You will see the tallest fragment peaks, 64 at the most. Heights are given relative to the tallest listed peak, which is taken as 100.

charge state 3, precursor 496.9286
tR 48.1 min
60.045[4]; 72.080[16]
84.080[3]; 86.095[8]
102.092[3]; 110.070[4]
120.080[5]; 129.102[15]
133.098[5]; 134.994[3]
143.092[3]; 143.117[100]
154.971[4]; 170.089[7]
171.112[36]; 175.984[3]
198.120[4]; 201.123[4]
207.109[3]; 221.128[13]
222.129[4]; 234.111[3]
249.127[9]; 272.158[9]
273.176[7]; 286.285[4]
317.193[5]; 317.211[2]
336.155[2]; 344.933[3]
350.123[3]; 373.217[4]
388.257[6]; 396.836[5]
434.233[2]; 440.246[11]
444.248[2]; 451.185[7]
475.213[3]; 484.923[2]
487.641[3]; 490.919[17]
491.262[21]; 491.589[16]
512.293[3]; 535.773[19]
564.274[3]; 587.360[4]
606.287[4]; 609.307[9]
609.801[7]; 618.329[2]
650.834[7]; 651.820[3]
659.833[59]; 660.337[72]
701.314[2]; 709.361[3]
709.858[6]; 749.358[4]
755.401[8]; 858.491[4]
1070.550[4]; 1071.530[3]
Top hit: AVTFSDLHTEAGLK
Certainty: 0.90
Molecular formula: C66H105N17O22
Precursor mass error: +1.3 ppm
Matched intensity: 67%
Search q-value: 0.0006
Protein match: Elongation factor 1-beta 1 (L484_022530, W9R533)
Protein positions: 2-15
Observed mass: 1487.764 Da
Residues the ladder does not order: S5-L7, H8-E10, G12-K14
Labelled peaks: immonium S 60.045; immonium V 72.080; immonium K-NH3 84.080; immonium L/I 86.095; immonium H 110.070; immonium F 120.080; y1-H2O 129.102; a2 143.117; b2 171.112; int. VT 201.123; b3 272.158; y3 317.211; int. TFS 336.155; y4 388.257; parent-H2O 3+ 490.919; y10 2+ 535.773; b12-H2O 2+ 606.287; y11 2+ 609.307; y12-H2O 2+ 650.834; y12 2+ 659.833; y12 2+ M+1 660.337; y13 2+ 709.361; y7 755.401; y10 1070.550

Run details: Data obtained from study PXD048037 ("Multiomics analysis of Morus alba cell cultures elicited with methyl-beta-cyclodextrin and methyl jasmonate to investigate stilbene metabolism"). The sample comes from Morus alba. Experimental condition: material: suspension culture cells; extract: total protein, phenol extraction, tryptic digest. For digestion, trypsin was used. Data were collected with CID fragmentation on 6550 iFunnel Q-TOF LC/MS.